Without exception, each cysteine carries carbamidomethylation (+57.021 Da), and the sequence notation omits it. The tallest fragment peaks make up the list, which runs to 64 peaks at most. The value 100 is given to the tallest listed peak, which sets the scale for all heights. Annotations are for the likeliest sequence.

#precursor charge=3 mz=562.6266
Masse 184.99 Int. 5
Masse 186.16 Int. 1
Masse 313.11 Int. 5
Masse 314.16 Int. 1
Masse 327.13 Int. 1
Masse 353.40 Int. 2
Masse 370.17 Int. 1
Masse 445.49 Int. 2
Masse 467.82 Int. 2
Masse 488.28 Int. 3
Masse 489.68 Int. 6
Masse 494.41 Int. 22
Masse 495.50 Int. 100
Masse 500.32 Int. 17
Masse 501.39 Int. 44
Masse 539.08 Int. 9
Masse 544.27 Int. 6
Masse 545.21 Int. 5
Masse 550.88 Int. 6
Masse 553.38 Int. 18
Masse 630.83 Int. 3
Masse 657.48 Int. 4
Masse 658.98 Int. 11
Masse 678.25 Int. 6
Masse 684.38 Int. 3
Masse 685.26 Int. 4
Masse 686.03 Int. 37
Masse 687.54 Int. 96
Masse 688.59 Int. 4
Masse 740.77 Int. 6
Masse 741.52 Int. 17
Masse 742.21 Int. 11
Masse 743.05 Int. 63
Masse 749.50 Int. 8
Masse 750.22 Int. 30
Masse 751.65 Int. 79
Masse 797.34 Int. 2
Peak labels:
ion	m/z
y6+	684.38
y8++ +HL	467.82
y12++	658.98
y13++ +G	687.54
y14++ +Q	751.65
y14+++	501.39
y15+++ +I	539.08
b2+ +AI	184.99
b3+ +Q	313.11
b4+ +G	370.17
b9++	445.49
a6+	500.32
Suggested sequence: AIQGGTSHHLGQNFSK[Label:2H(4)]
P(correct): 0.90
Runners-up: none in contention
Mods: a SILAC label on K16; Chemical formula: C72H108[2H]4N24O23; Calculated mass: 1684.8583 Da; Precursor error: -0.2 ppm; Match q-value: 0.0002; Source protein: Bifunctional glutamate/proline--tRNA ligase (EPRS1, P07814); Residues: 1235-1250; Order not fixed by the main ion series: G5-H8, G11-K16

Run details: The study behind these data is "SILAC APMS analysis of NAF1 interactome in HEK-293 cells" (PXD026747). Species: Homo sapiens. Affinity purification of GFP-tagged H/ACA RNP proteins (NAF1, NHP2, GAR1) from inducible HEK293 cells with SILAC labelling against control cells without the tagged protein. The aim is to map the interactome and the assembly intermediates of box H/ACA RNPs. SILAC (light/medium/heavy) GFP-Trap IP, SDS-PAGE, ten gel slices, in-gel trypsin digestion, nanoLC on LTQ Orbitrap Elite, CID in ion trap. The sample: strain: Flp-In T-REx 293; material: cells; time: 3 h induction. The peptides result from digestion with trypsin. Data acquired on LTQ Orbitrap Elite. Low-resolution MS/MS; allow 0.5 m/z on fragment masses.